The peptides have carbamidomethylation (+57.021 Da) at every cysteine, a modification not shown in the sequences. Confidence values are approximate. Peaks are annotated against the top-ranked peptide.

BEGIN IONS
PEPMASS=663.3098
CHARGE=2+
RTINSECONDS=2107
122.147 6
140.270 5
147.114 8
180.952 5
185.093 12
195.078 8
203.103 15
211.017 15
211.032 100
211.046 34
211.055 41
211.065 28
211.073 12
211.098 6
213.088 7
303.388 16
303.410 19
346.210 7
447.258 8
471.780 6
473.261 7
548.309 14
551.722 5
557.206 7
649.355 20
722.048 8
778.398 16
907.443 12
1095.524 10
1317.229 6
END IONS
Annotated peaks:
* 147.114 = y1
* 346.210 = y3
* 447.258 = y4
* 548.309 = y5
* 649.355 = y6
* 778.398 = y7
* 907.443 = y8
* 1095.524 = y10
* 213.088 = b2-H2O
* 203.103 = a2
Candidates, best first: {"ETSTEETTTAQK": "firm, 99%"}
Formula: C52H88N14O26
Calculated mass: 1324.5994 Da
Precursor mass error: +4.2 ppm
Intensity explained: 25%
Bond coverage: 8 of 11
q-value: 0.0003
Measured neutral mass: 1324.605 Da

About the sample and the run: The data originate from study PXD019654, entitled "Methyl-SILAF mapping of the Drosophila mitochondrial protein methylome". This one is from Drosophila melanogaster. Protease: trypsin. Fragment ions were generated by HCD.